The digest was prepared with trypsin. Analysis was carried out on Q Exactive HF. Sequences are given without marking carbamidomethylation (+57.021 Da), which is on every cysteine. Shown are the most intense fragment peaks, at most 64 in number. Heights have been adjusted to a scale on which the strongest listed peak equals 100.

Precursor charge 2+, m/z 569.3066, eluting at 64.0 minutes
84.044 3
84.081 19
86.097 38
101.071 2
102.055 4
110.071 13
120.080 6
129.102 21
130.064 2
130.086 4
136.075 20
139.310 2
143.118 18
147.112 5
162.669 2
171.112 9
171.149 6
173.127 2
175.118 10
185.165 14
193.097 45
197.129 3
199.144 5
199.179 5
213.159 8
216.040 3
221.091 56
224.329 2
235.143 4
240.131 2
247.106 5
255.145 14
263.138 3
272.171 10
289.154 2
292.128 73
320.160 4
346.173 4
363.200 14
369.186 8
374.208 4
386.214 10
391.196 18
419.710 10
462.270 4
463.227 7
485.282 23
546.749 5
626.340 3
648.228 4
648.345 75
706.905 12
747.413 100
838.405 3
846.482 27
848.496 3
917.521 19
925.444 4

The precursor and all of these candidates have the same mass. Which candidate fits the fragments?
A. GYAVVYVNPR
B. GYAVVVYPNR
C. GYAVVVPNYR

Which one? A, GYAVVYVNPR.

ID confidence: firm
Ion assignments: 136.075 is immonium Y; 143.118 is internal-AV-CO; 171.112 is internal-AV; 171.149 is internal-VV-CO; 175.118 is y1+; 193.097 is a2+; 199.144 is internal-VV; 221.091 is b2+; 235.143 is internal-VY-CO; 255.145 is y2-NH3+; 263.138 is internal-VY; 272.171 is y2+; 292.128 is b3+; 363.200 is a4+; 369.186 is y3-NH3+; 374.208 is y6++; 386.214 is y3+; 391.196 is b4+; 485.282 is y4+; 648.345 is y5+; 747.413 is y6+; 846.482 is y7+; 917.521 is y8+